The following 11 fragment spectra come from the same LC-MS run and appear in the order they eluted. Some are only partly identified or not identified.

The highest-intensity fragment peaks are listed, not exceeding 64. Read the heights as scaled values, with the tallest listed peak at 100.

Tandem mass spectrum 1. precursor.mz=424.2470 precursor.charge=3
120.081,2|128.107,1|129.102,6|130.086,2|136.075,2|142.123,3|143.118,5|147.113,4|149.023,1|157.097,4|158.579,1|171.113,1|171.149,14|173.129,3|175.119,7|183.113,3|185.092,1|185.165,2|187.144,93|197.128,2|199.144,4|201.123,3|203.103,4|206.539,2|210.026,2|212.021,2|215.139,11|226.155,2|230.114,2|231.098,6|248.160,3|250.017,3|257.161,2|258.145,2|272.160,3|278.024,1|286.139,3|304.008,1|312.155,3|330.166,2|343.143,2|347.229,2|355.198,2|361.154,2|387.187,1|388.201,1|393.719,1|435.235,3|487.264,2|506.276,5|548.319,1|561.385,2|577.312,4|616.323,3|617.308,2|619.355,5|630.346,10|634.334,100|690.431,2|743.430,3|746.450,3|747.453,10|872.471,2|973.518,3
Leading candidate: VVVTEIPKEEK
Confidence: 90%
PTMs: none
Calculated monoisotopic mass: 1269.7180 Da
Mass error: +0.9 ppm
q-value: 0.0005
Protein: 60 kDa heat shock protein, mitochondrial (HSPD1, P10809)
Taxon: Homo sapiens
Peaks accounted for:
147.113 y1
203.103 y3(2+)
630.346 y5
743.430 y6
872.471 y7
973.518 y8
487.264 y8(2+)
199.144 b2
129.102 y1-H2O
130.086 y1-NH3
258.145 y2-H2O
387.187 y3-H2O
171.149 a2

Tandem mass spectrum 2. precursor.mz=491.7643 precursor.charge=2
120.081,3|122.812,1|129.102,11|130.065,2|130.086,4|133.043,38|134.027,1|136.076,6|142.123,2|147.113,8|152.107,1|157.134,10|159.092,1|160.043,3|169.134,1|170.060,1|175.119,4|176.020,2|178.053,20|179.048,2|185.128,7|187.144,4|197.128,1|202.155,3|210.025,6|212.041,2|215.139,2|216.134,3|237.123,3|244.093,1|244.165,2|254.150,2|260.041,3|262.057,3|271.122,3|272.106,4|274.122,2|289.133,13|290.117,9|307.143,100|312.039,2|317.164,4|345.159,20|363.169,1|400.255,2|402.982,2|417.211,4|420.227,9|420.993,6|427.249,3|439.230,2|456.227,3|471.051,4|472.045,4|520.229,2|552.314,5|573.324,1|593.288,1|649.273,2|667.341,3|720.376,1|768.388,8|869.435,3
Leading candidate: LTTDLTYR
Confidence: 90%
PTMs: none
Calculated monoisotopic mass: 981.5131 Da
Mass error: +1.0 ppm
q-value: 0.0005
Protein: Transmembrane protein 126A (TMEM126A, Q9H061)
Taxon: Homo sapiens
Peaks accounted for:
175.119 y1
439.230 y3
552.314 y4
667.341 y5
768.388 y6
869.435 y7
215.139 b2
197.128 b2-H2O
187.144 a2
136.076 immonium Y

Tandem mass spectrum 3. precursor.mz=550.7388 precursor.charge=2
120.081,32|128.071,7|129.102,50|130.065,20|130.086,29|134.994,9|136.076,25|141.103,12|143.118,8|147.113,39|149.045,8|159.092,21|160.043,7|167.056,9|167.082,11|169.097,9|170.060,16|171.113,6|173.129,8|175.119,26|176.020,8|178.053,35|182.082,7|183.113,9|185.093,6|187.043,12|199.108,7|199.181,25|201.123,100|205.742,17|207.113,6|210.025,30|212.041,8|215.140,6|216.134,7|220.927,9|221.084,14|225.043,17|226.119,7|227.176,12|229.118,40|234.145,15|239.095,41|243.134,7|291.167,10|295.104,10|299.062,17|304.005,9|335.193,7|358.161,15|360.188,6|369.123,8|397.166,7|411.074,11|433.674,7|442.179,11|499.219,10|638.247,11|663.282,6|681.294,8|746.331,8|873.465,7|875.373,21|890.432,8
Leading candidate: DLEILETSK with an iron(III) ion in place of three protons (+52.911 Da) (unlocalised)
Confidence: 90%
Protein: NACHT, LRR and PYD domains-containing protein 13 (NLRP13, Q86W25)
Taxon: Homo sapiens
Peaks accounted for:
147.113 y1
234.145 y2
335.193 y3
229.118 b2
411.074 b3
129.102 y1-H2O
130.086 y1-NH3
216.134 y2-H2O
201.123 a2

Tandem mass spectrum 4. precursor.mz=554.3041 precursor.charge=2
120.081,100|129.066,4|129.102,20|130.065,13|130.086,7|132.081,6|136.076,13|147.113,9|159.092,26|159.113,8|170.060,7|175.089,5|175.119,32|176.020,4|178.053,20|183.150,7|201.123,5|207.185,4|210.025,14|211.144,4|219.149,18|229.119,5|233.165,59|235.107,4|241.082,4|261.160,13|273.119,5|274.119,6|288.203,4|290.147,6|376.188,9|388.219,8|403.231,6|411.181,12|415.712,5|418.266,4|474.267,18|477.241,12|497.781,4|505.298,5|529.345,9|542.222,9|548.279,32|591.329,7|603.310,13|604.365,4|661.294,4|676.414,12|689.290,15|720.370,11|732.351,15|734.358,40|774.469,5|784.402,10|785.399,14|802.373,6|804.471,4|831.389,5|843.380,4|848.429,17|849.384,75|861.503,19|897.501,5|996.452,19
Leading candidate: MATQFGILAR
Confidence: 55%
Peaks accounted for:
175.119 y1
529.345 y5
676.414 y6
804.471 y7
732.351 b7-NH3
175.089 a2
120.081 immonium F

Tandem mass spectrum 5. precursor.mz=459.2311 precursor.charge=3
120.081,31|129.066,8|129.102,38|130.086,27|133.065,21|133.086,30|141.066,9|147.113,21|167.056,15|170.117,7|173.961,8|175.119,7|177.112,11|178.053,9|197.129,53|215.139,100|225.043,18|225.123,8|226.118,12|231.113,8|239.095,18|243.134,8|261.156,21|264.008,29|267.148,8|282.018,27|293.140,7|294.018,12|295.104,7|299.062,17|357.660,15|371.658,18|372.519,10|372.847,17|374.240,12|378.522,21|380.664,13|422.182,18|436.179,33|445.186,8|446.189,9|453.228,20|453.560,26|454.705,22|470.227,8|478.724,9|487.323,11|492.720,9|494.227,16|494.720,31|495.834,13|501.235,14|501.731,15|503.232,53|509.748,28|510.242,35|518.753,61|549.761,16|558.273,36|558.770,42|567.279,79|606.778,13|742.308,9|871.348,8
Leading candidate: ELPPGVEELLNK and a calcium ion in place of two protons (+37.947 Da), position not fixed by the fragments
Confidence: 90%
Protein: Major vault protein (MVP, Q14764)
Taxon: Homo sapiens
Peaks accounted for:
147.113 y1
261.156 y2
374.240 y3
487.323 y4
470.227 y8(2+)
518.753 y9(2+)
567.279 y10(2+)
378.522 y10(3+)
243.134 b2
129.102 y1-H2O
130.086 y1-NH3
509.748 y9-H2O(2+)
510.242 y9-NH3(2+)
558.273 y10-H2O(2+)
558.770 y10-NH3(2+)
225.123 b2-H2O
742.308 b7-H2O
871.348 b8-H2O
215.139 a2
453.228 prec-H2O(3+)
453.560 prec-NH3(3+)

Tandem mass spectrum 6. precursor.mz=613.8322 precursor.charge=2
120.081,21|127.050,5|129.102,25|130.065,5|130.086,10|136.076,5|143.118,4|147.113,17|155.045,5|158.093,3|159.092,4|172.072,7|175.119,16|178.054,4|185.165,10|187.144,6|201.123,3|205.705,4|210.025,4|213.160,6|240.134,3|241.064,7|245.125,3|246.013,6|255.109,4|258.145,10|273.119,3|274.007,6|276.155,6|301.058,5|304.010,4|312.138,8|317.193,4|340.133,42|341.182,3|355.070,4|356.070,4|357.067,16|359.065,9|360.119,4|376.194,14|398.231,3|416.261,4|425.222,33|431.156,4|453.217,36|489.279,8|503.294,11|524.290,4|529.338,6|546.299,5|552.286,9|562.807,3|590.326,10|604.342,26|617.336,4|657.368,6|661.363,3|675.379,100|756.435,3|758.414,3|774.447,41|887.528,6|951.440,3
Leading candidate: C(pyrocam)PVLVATSVAAR
Confidence: 75%
Peaks accounted for:
175.119 y1
317.193 y3
416.261 y4
503.294 y5
604.342 y6
675.379 y7
774.447 y8
887.528 y9
241.064 b2
340.133 b3
453.217 b4
552.286 b5
158.093 y1-NH3
657.368 y7-H2O
756.435 y8-H2O
312.138 a3
425.222 a4
524.290 a5
185.165 int(VL-CO)
213.160 int(VL)
240.134 int(SVA-H2O)
258.145 int(SVA)

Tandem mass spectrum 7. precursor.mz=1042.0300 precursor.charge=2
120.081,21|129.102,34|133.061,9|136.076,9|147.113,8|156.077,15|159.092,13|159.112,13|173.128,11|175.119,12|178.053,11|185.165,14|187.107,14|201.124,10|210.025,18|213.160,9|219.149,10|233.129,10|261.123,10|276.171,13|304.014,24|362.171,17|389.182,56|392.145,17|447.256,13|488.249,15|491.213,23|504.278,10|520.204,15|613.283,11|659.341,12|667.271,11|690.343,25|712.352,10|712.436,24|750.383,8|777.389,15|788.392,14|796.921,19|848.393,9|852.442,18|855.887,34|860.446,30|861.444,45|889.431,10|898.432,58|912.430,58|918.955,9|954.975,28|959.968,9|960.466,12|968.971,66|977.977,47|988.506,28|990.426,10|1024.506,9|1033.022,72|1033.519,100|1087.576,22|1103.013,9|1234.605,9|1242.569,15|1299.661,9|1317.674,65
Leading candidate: VFDEFKPLVEEPQNLIK, carrying a potassium ion in place of a proton (+37.956 Da) at an undetermined site
Confidence: 90%
Protein: Albumin (ALB, P02768)
Taxon: Homo sapiens
Peaks accounted for:
147.113 y1
712.436 y6
1317.674 y11
659.341 y11(2+)
796.921 y13(2+)
861.444 y14(2+)
918.955 y15(2+)
362.171 b3
491.213 b4
1242.569 b10
855.887 b14(2+)
912.430 b15(2+)
968.971 b16(2+)
129.102 y1-H2O
1299.661 y11-H2O
852.442 y14-H2O(2+)
613.283 b10-NH3(2+)
959.968 b16-H2O(2+)
960.466 b16-NH3(2+)
219.149 a2
1033.022 prec-H2O(2+)
1033.519 prec-NH3(2+)
185.165 int(LV-CO)
213.160 int(LV)
276.171 int(FK)
392.145 int(FDE)
120.081 immonium F

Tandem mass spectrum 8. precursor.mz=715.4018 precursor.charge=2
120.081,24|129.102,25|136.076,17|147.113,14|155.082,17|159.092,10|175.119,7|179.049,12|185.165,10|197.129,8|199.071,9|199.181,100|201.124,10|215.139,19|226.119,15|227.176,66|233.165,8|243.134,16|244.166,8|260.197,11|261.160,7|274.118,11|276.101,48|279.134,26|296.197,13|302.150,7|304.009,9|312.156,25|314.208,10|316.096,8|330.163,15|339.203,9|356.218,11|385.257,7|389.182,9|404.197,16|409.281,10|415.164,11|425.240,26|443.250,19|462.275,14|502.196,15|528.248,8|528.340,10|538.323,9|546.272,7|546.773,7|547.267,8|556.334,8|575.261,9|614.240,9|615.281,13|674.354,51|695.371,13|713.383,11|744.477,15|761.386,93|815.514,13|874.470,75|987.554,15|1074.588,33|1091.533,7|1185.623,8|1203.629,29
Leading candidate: LLESLISPDCVLK
Confidence: 99%
PTMs: none
Calculated monoisotopic mass: 1428.7898 Da
Mass error: -0.5 ppm
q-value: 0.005
Protein: NACHT, LRR and PYD domains-containing protein 11 (NLRP11, P59045)
Taxon: Homo sapiens
Peaks accounted for:
147.113 y1
260.197 y2
462.275 y4
674.354 y6
761.386 y7
874.470 y8
987.554 y9
1074.588 y10
1203.629 y11
227.176 b2
356.218 b3
443.250 b4
556.334 b5
129.102 y1-H2O
1185.623 y11-H2O
425.240 b4-H2O
538.323 b5-H2O
199.181 a2
528.340 a5
201.124 int(SL)
215.139 int(LE-CO)
243.134 int(LE)
296.197 int(SLI-H2O)
312.156 int(LES-H2O)
314.208 int(SLI)
316.096 int(PDC)
330.163 int(LES)
415.164 int(PDCV)
528.248 int(PDCVL)

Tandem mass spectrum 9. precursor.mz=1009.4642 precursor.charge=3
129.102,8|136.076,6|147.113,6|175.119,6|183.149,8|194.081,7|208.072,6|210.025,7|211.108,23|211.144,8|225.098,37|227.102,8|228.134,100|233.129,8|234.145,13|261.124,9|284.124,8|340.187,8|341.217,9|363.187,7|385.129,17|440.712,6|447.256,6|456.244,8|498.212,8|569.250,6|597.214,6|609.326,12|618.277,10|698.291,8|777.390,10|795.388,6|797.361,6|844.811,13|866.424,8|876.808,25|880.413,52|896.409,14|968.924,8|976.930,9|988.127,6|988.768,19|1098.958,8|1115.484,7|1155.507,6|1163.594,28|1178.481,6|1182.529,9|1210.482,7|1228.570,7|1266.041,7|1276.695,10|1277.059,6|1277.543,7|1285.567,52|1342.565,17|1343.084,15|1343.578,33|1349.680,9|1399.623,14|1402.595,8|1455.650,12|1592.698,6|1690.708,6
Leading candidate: VQIDPYLEDSLC(cam)HIC(cam)SSQPGPFFC(cam)R selected as M+1
Confidence: 99%
PTMs: carbamidomethylation on C12, carbamidomethylation on C15 and carbamidomethylation on C24
Calculated monoisotopic mass: 3024.3568 Da
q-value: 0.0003
Protein: Cytoplasmic polyadenylation element-binding protein 1 (CPEB1, Q9BZB8)
Taxon: Homo sapiens
Peaks accounted for:
175.119 y1
880.413 y7
440.712 y7(2+)
1182.529 y10
1342.565 y11
1455.650 y12
1592.698 y13
976.930 y16(2+)
1098.958 y18(2+)
1155.507 y19(2+)
1285.567 y21(2+)
1343.084 y22(2+)
1399.623 y23(2+)
228.134 b2
341.217 b3
456.244 b4
1277.059 y21-NH3(2+)
211.108 b2-NH3
233.129 int(PY-CO)
261.124 int(PY)
498.212 int(SLC(cam)H)
618.277 int(PYLED)
136.076 immonium Y
1343.578 y22(2+) M+1

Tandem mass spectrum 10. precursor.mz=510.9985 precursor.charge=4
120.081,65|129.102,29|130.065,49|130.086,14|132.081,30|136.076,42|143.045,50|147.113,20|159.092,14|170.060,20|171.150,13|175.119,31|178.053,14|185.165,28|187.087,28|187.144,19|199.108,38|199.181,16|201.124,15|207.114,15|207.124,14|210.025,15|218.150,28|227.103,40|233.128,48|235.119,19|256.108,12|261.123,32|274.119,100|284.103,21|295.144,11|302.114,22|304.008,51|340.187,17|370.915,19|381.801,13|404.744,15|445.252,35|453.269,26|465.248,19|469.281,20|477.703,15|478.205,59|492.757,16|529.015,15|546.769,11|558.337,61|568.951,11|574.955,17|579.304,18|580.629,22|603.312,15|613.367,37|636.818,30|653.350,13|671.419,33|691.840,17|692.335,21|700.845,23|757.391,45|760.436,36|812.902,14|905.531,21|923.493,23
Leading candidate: DWPELQDDIPHILAQAR + an aluminium ion in place of three protons (+23.958 Da) (site open)
Confidence: 90%
Protein: NACHT, LRR and PYD domains-containing protein 2 (NLRP2, Q9NX02)
Taxon: Homo sapiens
Peaks accounted for:
175.119 y1
445.252 y4
558.337 y5
671.419 y6
404.744 y7(2+)
905.531 y8
453.269 y8(2+)
579.304 y10(2+)
636.818 y11(2+)
700.845 y12(2+)
757.391 y13(2+)
580.629 y15(3+)
302.114 b2
691.840 y12-H2O(2+)
692.335 y12-NH3(2+)
812.902 y14-H2O(2+)
284.103 b2-H2O
274.119 a2
340.187 int(PEL)
159.092 immonium W

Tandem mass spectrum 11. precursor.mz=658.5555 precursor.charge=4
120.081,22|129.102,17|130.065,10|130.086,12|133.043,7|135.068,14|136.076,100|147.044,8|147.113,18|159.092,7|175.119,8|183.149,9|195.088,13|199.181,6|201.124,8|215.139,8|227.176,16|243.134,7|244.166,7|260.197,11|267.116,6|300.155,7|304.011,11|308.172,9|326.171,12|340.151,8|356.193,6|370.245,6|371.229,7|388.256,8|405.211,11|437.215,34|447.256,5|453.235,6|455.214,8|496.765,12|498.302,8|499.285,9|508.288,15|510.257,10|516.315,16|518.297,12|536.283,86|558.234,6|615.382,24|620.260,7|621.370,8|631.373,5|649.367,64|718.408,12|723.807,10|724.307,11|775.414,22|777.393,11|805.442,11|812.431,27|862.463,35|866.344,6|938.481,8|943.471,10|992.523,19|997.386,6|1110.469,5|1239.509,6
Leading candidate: HGLEVIYM(ox)IEPIDEYC(cam)VQQLK, carrying a calcium ion in place of two protons (+37.947 Da) at an undetermined site
Confidence: 85%
Competing matches: HGLEVIYMIEP(ox)IDEYC(cam)VQQLK and a calcium ion in place of two protons (+37.947 Da), position not fixed by the fragments [5%]
Positional isomers that this scan does not fully resolve.
Protein: Heat shock protein HSP 90-alpha (HSP90AA1, P07900)
Taxon: Homo sapiens
Peaks accounted for (top candidate):
147.113 y1
260.197 y2
388.256 y3
516.315 y4
615.382 y5
775.414 y6
938.481 y7
195.088 b2
308.172 b3
437.215 b4
536.283 b5
649.367 b6
812.431 b7
129.102 y1-H2O
130.086 y1-NH3
370.245 y3-H2O
371.229 y3-NH3
498.302 y4-H2O
499.285 y4-NH3
508.288 a5
621.370 a6
215.139 int(LE-CO)
243.134 int(LE)
300.155 int(GLE)
326.171 int(PID)
356.193 int(VQQ)
455.214 int(PIDE)
133.043 immonium C(cam)
136.076 immonium Y

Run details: Derived from Homo sapiens. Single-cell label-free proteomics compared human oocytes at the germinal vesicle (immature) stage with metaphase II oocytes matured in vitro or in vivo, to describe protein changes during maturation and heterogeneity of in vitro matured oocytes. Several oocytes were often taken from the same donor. Sample conditions: material: oocyte (single cell); time: germinal vesicle stage; treatment: none (immature). Digestion enzyme: trypsin. Instrument = Q Exactive HF; fragmentation = HCD.